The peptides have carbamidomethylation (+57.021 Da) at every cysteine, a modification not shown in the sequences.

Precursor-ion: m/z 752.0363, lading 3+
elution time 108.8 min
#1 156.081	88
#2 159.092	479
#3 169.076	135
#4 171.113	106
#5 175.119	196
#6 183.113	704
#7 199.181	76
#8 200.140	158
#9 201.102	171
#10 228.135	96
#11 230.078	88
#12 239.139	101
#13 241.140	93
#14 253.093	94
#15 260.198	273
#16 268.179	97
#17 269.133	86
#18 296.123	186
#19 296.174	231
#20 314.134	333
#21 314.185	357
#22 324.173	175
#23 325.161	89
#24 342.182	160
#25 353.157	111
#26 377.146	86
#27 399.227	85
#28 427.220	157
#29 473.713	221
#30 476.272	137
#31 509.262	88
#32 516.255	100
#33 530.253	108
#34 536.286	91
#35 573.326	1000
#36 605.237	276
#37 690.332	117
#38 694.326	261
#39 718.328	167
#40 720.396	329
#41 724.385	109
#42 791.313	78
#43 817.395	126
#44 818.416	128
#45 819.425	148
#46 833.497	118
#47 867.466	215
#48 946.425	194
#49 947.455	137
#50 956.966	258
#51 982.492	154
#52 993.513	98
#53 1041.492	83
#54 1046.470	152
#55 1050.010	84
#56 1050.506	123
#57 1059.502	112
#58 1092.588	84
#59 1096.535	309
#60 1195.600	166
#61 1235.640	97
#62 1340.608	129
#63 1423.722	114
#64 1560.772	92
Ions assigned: {"573.326": "y5", "159.092": "imm. W", "314.185": "a2", "314.134": "internal PSE", "720.396": "y6", "1096.535": "y9", "260.198": "y2", "694.326": "b6", "956.966": "y17^2+", "473.713": "b8^2+", "867.466": "y7", "946.425": "b8", "296.123": "internal PSE-H2O", "324.173": "b2-H2O", "1195.600": "y10", "342.182": "b2", "427.220": "internal PSEI", "982.492": "y8", "476.272": "y4", "1050.506": "y18^2+ 13C", "1423.722": "y12", "1059.502": "b9", "353.157": "internal SAGH", "530.253": "b9^2+", "253.093": "internal HD", "1560.772": "y13", "230.078": "internal ND", "377.146": "internal NDF", "1050.010": "y18^2+", "1041.492": "b9-H2O"}
Proposed sequence: (+42.01)-LWSAGHHDIVNDFFPSEIK
Certainty: fairly high, 85%
PTMs: acetylation on the N-terminus; Calculated mass: 2253.0855 Da; Matched intensity: 58%; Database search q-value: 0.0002; Observed mass: 2253.087 Da; Stretches of unproven order: S3-H6, S16-E17, I18-K19

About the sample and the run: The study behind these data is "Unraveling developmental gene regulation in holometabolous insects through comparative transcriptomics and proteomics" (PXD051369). Sample source (organism): Bombyx mori. Proteolysis: trypsin. Fragmentation by HCD; spectra measured on Orbitrap Exploris 480.